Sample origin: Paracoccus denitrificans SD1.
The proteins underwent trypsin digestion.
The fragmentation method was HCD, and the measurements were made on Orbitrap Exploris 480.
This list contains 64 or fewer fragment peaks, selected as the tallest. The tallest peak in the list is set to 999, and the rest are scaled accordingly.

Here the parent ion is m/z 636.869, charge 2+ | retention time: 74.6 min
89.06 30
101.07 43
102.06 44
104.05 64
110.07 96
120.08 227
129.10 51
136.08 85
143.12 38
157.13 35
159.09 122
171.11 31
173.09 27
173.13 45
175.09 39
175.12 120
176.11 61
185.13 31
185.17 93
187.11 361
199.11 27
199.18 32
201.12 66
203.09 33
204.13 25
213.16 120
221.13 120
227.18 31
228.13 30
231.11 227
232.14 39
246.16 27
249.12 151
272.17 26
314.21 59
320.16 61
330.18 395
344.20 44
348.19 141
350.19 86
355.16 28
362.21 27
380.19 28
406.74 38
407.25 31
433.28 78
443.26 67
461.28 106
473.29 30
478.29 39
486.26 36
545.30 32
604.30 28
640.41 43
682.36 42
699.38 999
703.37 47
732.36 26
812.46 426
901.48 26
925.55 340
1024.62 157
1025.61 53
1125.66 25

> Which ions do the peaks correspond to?
imm(Q) = 101.07, imm(E) = 102.06, imm(F) = 120.08, int. IG-CO = 143.12, int. IG = 171.11, int. TV-CO = 173.13, y1 = 175.12, int. VI-CO = 185.17, int. IL-CO = 199.18, int. TV = 201.12, int. VI = 213.16, a2 = 221.13, int. IL = 227.18, b2-H2O = 231.11, y2 = 232.14, b2 = 249.12, int. TVI = 314.21, b3-H2O = 330.18, b3 = 348.19, y6++ = 350.19, int. PEQ = 355.16, y7++ = 406.74, a4 = 433.28, b4-H2O = 443.26, b4 = 461.28, y4 = 473.29, y6-NH3 = 682.36, y6 = 699.38, y7 = 812.46, y8 = 925.55, y9 = 1024.62, y10 = 1125.66

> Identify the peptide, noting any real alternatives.
FTVILPEQIGR
How sure: 99%

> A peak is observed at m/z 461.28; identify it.
m/z 461.28 is assigned as b4, that is, the first 4 residues (FTVI), charge 1+.